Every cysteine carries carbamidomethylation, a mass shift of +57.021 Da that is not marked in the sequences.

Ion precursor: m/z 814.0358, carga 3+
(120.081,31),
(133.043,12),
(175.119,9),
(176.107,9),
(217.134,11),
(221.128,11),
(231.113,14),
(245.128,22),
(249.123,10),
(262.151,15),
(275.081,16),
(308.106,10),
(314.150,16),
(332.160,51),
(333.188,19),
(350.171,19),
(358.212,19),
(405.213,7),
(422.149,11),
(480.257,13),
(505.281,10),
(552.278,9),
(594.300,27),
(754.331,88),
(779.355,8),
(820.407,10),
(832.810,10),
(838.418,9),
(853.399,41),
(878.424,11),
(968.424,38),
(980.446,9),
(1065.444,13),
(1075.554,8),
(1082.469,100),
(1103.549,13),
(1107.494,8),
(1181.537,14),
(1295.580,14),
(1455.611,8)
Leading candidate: FTTMPFLFCNVNDVCNFASR
ID confidence: 0.99
Alternative assignments: none in contention
Chemical formula: C108H158N28O31S3
Calculated mass: 2439.0810 Da
Error: +1.9 ppm
Matched intensity: 88%
Cleavages seen: 16 of 19
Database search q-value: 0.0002
Source protein: Collagen alpha-3(IV) chain (COL4A3, Q01955)
Protein positions: 1497-1516
Species: Homo sapiens
Fragment assignments:
120.08,Imm-F
133.04,Imm-C(cam)
175.12,y1
217.13,internal PF-CO
221.13,a2
231.11,b2-H2O
245.13,internal PF
249.12,b2
262.15,y2
275.08,internal CN
308.11,internal FC
332.16,b3-H2O
333.19,y3
350.17,b3
358.21,internal PFL
422.15,internal FCN
480.26,y4
505.28,internal PFLF
594.30,y5
754.33,y6
779.36,internal PFLFCN
820.41,b7-H2O
838.42,b7
853.40,y7
968.42,y8
980.45,y16^2+
1065.44,y9-NH3
1082.47,y9
1181.54,y10
1295.58,y11
1455.61,y12

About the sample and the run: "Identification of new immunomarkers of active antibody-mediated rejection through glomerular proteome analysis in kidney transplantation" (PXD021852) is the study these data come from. Sample origin: Homo sapiens. Conditions of this sample: material: laser-microdissected glomeruli from FFPE kidney allograft biopsy. Digest: trypsin. What were the spectra measured on? Orbitrap Fusion Lumos.